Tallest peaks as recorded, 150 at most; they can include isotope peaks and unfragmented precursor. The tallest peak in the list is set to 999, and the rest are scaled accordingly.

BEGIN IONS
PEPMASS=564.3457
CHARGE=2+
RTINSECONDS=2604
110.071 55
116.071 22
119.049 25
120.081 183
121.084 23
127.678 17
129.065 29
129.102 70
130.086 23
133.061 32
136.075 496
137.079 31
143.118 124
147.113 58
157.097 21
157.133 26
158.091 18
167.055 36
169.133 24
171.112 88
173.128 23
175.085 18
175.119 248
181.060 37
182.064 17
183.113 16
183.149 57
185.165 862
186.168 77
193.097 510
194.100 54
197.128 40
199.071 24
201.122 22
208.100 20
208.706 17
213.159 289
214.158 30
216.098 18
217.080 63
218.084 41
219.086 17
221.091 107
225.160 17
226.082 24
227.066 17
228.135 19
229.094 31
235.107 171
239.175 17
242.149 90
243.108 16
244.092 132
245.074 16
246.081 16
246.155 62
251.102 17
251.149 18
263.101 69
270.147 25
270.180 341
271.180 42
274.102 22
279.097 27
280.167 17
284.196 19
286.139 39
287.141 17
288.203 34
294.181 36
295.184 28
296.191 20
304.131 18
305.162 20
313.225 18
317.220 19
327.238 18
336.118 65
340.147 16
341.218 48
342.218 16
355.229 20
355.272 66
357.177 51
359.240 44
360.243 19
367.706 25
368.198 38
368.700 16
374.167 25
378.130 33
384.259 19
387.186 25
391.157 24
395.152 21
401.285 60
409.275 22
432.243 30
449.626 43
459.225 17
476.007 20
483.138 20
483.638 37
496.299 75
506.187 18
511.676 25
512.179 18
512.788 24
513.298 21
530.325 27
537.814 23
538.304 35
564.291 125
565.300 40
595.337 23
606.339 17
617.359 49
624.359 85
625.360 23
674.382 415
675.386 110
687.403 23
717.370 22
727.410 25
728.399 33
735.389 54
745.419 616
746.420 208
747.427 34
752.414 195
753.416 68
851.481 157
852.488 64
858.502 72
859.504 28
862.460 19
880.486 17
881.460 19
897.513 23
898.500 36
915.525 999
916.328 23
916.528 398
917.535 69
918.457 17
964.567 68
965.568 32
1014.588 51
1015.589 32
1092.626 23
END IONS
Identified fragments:
y9 915.525
a2 185.165
y7 745.419
y6 674.382
y9 M+1 916.528
b3 270.180
b2 213.159
y1 175.119
y7 M+1 746.420
GL-CO internal 143.118
y6 M+1 675.386
GLA internal 242.149
GL internal 171.112
a2 M+1 186.168
y8 858.502
VG-CO internal 129.102
y9 M+2 917.535
SE internal 217.080
y3 401.285
y10 1014.588
y5 617.359
VGLA internal 341.218
y9-NH3 898.500
y2 288.203
y7 M+2 747.427
y10 M+1 1015.589
AG internal 129.065
y8 M+1 859.504
y4 530.325
GSEL internal 387.186
SE-H2O internal 199.071
y9-H2O 897.513
GSE internal 274.102
y4-NH3 513.298
VG internal 157.097
y3-NH3 384.259
y1-NH3 158.091
AGS internal 216.098
VGLA internal M+1 342.218
Proposed sequence: LVGLAGSELIR - 0.99
Mods: none
Mass error: +5.2 ppm
Cleavages seen: 10 of 10
Neutral mass: 1126.677 Da
Order taken from the database: none

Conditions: Peptides were produced with trypsin as the protease. Fragment spectra were generated by HCD and measured on Q Exactive.